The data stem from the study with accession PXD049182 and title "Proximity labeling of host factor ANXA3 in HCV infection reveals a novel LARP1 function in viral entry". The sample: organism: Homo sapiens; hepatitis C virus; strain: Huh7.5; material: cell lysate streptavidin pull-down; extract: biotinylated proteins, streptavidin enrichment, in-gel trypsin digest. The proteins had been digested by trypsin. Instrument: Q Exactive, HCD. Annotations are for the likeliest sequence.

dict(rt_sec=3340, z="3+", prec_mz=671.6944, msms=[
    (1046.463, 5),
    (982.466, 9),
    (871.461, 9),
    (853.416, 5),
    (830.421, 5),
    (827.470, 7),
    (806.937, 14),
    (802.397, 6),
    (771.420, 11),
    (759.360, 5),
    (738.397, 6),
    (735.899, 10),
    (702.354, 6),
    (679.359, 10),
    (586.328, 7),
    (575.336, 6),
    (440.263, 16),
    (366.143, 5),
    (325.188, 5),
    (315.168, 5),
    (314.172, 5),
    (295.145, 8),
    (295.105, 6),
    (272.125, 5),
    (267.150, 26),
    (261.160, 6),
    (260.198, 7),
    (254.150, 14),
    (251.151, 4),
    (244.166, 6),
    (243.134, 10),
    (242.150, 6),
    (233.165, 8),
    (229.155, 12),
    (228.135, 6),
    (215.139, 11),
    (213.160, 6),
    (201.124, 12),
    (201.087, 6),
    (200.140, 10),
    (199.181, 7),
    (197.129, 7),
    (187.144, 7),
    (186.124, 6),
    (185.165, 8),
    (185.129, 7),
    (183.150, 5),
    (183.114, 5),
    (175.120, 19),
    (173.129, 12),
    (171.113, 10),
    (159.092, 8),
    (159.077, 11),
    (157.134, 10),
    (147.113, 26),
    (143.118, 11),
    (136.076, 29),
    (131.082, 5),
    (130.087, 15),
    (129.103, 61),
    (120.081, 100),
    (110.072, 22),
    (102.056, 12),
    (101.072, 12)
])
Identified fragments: 147.113 y1 +K; 260.198 y2 +I; 586.328 y10++; 679.359 y12++ +AD; 735.899 y13++ +I; 771.420 y14++ +A; 806.937 y15++ +A; 871.461 y16++ +E; 159.077 b2 +AS; 129.103 y1-H2O; 130.087 y1-NH3; 254.150 b3-H2O; 131.082 a2; 244.166 a3; 101.072 immonium Q; 102.056 immonium E
Best hit: ASLEAAIADAEQRGE(cam)LAIK
Certainty: very low, 35%
Other possibilities: ASLEAAIADAE(cam)QRGELAIK - very low, 30%